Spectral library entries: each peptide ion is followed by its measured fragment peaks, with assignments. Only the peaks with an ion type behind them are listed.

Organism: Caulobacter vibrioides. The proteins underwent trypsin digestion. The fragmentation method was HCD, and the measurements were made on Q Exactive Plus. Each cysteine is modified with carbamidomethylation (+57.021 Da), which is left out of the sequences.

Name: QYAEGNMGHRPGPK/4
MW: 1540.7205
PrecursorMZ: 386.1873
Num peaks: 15
110.072 233 imm H
112.087 122 imm R-NH3
129.102 232 y1-H2O
136.076 999 imm Y
155.081 119 PG internal
244.166 184 y2
274.118 258 b2-H2O
345.155 205 b3-H2O
346.203 189 y6(2+)
374.714 734 y7(2+)
398.239 493 y4
440.235 270 y8(2+)
525.766 586 y10(2+)
554.339 182 y5
581.282 237 y11-H2O(2+)
Conf.: 99%

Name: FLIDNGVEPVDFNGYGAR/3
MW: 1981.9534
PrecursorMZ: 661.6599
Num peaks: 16
169.134 676 PV-CO internal
175.119 300 y1
197.129 94 PV internal
233.165 491 a2
261.159 276 b2
292.130 80 YGA internal
303.176 137 y3
312.156 354 PVD internal
466.239 81 y4
523.262 408 y5
548.263 302 y10(2+)
620.276 102 y6-NH3
637.300 470 y6
784.374 450 y7
899.397 999 y8
1095.520 403 y10
Conf.: 99%